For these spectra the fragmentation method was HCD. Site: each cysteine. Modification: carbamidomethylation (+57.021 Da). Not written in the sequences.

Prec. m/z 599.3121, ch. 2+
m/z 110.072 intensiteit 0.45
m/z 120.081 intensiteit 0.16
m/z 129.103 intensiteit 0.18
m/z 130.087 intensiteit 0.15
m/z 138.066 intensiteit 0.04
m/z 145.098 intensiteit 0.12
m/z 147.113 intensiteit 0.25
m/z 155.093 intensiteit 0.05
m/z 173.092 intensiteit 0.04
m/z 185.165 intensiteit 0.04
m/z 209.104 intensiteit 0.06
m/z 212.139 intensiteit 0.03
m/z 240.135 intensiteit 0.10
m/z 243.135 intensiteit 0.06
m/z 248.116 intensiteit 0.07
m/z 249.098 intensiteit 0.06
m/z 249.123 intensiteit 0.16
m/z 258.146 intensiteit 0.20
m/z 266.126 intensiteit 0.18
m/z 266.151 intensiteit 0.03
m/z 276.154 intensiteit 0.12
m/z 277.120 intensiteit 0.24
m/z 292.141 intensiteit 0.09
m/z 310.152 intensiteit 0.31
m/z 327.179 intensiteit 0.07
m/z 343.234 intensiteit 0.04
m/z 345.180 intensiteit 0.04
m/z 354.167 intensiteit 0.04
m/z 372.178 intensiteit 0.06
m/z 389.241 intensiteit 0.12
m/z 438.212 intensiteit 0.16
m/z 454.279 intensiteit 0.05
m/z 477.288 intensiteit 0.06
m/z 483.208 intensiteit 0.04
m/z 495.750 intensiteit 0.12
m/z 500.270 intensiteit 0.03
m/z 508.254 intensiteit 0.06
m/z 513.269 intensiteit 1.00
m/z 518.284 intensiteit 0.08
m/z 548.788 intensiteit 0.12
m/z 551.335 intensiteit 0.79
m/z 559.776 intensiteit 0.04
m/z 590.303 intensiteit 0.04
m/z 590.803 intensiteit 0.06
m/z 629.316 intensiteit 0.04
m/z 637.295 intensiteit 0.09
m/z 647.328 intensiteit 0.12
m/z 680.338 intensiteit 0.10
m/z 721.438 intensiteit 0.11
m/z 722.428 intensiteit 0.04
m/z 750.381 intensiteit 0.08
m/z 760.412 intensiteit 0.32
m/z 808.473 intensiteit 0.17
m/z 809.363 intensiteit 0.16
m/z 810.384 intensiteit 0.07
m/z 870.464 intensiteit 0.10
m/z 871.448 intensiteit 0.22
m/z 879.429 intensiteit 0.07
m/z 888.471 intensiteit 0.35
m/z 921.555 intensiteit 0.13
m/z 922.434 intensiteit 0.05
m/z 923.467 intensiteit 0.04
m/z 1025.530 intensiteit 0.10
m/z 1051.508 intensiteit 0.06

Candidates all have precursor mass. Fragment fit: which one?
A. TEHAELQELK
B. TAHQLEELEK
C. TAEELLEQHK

B. b and y ions matched to peaks: 5 for A, 15 for B and 6 for C.

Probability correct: 0.99
Peak assignments:
* 110.072 = immonium H
* 129.103 = y1-18
* 130.087 = y1-17
* 145.098 = a2
* 147.113 = y1
* 173.092 = b2
* 209.104 = int AH
* 243.135 = int LE
* 258.146 = y2-18
* 266.126 = int HQ
* 276.154 = y2
* 292.141 = b3-18
* 310.152 = b3
* 354.167 = int LEE-18
* 372.178 = int LEE
* 389.241 = y3
* 438.212 = b4
* 500.270 = y4-18
* 508.254 = int HQLE
* 513.269 = y8^2
* 518.284 = y4
* 548.788 = y9^2
* 590.303 = precursor-18^2
* 590.803 = precursor-17^2
* 629.316 = y5-18
* 647.328 = y5
* 680.338 = b6
* 760.412 = y6
* 870.464 = y7-18
* 871.448 = y7-17
* 888.471 = y7
* 1025.530 = y8
* 1051.508 = b9